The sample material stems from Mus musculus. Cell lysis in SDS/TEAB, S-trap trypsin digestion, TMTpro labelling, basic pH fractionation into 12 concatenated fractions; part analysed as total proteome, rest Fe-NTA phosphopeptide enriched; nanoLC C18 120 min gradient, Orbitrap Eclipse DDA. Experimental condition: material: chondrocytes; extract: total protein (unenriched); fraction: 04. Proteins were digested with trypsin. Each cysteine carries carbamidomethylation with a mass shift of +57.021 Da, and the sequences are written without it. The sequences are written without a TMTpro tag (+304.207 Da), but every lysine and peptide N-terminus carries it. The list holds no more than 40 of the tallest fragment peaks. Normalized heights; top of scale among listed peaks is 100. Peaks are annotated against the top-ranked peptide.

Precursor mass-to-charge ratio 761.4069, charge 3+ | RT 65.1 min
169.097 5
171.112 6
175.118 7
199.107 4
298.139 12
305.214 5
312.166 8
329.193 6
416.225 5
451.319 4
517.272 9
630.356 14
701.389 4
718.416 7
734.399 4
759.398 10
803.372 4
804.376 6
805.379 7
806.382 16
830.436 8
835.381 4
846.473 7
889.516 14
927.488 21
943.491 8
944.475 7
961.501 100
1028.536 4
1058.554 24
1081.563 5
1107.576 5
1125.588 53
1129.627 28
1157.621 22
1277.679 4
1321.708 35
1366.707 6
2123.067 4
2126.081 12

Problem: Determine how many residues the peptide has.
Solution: 19 residues in total.

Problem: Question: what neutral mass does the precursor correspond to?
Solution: That works out to 2281.199 Da: (m/z − 1.00728) × 3.

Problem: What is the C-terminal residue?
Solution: Residue: arginine (R).

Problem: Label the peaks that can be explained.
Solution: int(PA) = 169.097; int(PT-CO) = 171.112; y1+ = 175.118; int(PT) = 199.107; int(PAE) = 298.139; intact tag = 305.214; y3-NH3+ = 312.166; y3+ = 329.193; y4+ = 416.225; y5+ = 517.272; y6+ = 630.356; b4-NH3+ = 701.389; b4+ = 718.416; y7+ = 759.398; y8+ = 830.436; b5+ = 846.473; y9+ = 927.488; b6-H2O+ = 943.491; b6-NH3+ = 944.475; b6+ = 961.501; y10+ = 1028.536; b7+ = 1058.554; y11-H2O+ = 1107.576; y11+ = 1125.588; a8+ = 1129.627; b8+ = 1157.621; y13+ = 1321.708

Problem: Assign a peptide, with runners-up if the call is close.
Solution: RAGEQDPVPTPAELTSPGR (99%)

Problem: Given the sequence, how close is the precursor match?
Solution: The mass error is +0.1 ppm, as the calculated m/z is 761.4068.